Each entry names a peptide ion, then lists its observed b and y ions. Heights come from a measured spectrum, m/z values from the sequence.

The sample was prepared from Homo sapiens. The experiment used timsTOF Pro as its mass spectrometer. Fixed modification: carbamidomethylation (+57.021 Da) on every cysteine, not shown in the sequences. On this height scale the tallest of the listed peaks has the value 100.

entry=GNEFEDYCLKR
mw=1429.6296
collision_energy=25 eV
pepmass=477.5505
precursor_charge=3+
m/e, Height, label
492.234, 100, y7(2+)
416.298, 68, y3
427.713, 66, y6(2+)
303.214, 60, y2
576.329, 60, y4
854.419, 59, y6
565.769, 57, y8(2+)
301.114, 54, b3
370.200, 54, y5(2+)
630.290, 49, y9(2+)
739.392, 47, y5
983.461, 29, y7
1130.530, 27, y8
//

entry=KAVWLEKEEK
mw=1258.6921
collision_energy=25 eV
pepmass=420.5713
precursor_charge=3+
m/e, Height, label
775.420, 100, y6
485.287, 80, b4
299.208, 74, b3
727.414, 73, b6
533.293, 52, y4
961.499, 52, y7
405.198, 37, y3
662.336, 34, y5
598.371, 19, b5
//

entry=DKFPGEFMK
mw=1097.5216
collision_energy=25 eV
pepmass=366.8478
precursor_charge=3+
m/e, Height, label
244.129, 100, b2
391.198, 78, b3
278.153, 72, y2
425.222, 65, y3
554.264, 57, y4
611.286, 52, y5
545.272, 51, b5
//

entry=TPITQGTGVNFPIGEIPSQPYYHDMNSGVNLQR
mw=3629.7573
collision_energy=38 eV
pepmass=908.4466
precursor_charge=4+
m/e, Height, label
717.333, 100, y12(2+)
756.389, 98, b8
1003.463, 88, y17(2+)
1209.579, 79, y21(2+)
1429.676, 71, b26(2+)
847.391, 70, y14(2+)
1258.105, 61, y22(2+)
887.469, 61, y8
1060.005, 56, y18(2+)
1153.037, 56, y20(2+)
1116.568, 53, b11
413.239, 44, b4
530.305, 42, y4
969.500, 40, b10
541.298, 37, b5
699.367, 37, b7
1124.526, 36, y19(2+)
855.457, 30, b9
1018.510, 30, y9
598.320, 25, b6
1133.537, 25, y10
1433.659, 14, y12
1625.853, 14, b16
//

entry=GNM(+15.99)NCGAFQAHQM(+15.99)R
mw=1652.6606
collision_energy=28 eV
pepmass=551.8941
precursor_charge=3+
m/e, Height, label
531.251, 100, y9(2+)
502.740, 81, y8(2+)
611.266, 81, y10(2+)
786.368, 77, y6
721.239, 75, b7
467.222, 68, y7(2+)
658.309, 56, y5
668.288, 56, y11(2+)
450.213, 41, y3
319.107, 38, b3
587.272, 36, y4
1061.495, 35, y9
933.436, 18, y7
322.154, 7, y2
//

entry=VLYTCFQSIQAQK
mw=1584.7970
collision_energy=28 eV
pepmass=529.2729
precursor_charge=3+
m/e, Height, label
587.351, 100, y5
674.383, 90, y6
213.160, 88, b2
474.267, 79, y4
475.259, 73, y8(2+)
949.510, 70, y8
346.208, 69, y3
605.798, 67, y10(2+)
477.271, 62, b4
376.223, 57, b3
275.171, 51, y2
912.428, 46, b7
637.301, 40, b5
802.442, 37, y7
//

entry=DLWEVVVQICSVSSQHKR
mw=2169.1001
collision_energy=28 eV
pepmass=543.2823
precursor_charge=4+
m/e, Height, label
464.752, 100, y8(2+)
742.377, 99, b6
544.240, 98, b4
371.701, 93, y6(2+)
415.198, 90, b3
1088.527, 84, y9
714.872, 80, y12(2+)
544.767, 78, y9(2+)
229.118, 77, b2
742.395, 70, y6
655.363, 67, y5
601.309, 63, y10(2+)
421.236, 50, y7(2+)
813.941, 49, y14(2+)
841.464, 45, y7
643.309, 44, b5
1201.611, 40, y10
//

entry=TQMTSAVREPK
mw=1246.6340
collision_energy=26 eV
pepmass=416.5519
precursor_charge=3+
m/e, Height, label
393.727, 100, y7(2+)
244.166, 70, y2
529.309, 68, y4
230.114, 67, b2
509.771, 59, y9(2+)
444.251, 55, y8(2+)
699.415, 48, y6
887.495, 45, y8
786.447, 44, y7
628.378, 39, y5
875.440, 39, b8
//